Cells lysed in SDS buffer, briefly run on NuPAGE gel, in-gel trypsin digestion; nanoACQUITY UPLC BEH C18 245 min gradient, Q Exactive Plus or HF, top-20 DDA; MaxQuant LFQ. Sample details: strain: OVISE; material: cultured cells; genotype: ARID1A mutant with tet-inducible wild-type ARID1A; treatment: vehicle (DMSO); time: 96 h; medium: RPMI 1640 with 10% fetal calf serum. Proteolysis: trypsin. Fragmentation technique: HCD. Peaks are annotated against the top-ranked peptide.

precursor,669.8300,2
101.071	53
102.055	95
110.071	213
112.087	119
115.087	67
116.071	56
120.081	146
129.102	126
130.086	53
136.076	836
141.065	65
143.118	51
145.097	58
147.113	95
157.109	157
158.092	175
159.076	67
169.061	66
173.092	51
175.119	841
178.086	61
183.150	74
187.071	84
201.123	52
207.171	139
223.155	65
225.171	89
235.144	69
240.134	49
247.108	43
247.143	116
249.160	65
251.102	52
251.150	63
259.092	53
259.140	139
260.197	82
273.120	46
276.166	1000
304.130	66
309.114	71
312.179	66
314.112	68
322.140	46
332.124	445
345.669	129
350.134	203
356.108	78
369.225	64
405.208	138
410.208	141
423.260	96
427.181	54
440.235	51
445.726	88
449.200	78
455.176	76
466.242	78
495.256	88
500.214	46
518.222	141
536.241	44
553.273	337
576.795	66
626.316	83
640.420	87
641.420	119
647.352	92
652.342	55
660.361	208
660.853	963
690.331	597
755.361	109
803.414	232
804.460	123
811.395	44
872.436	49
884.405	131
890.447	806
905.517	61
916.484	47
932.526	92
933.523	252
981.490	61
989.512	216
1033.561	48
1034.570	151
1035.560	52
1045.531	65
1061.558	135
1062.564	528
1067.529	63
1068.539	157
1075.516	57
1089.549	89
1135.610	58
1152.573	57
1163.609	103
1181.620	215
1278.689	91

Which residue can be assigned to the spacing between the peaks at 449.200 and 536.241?
The spacing comes out at 87.041. That corresponds to serine (S), residue mass 87.032.

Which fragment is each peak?
  175.119 y1
  466.242 y4
  553.273 y5
  690.331 y6
  345.669 y6²⁺
  803.414 y7
  890.447 y8
  445.726 y8²⁺
  989.512 y9
  495.256 y9²⁺
  1152.573 y10
  576.795 y10²⁺
  187.071 b2
  350.134 b3
  449.200 b4
  536.241 b5
  157.109 y1-H2O
  158.092 y1-NH3
  872.436 y8-H2O
  169.061 b2-H2O
  332.124 b3-H2O
  518.222 b5-H2O
  159.076 a2
  322.140 a3
  201.123 int. SI
  223.155 int. IH-CO
  251.102 int. SY
  251.150 int. IH
  110.071 imm H
  112.087 imm R-NH3
  120.081 imm F
  136.076 imm Y

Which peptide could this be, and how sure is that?
(+42.01)-GSYVSIHSSGFR, 99%

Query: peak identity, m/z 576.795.
m/z 576.795 is labelled y10²⁺, which refers to the last 10 residues (YVSIHSSGFR), charge 2+.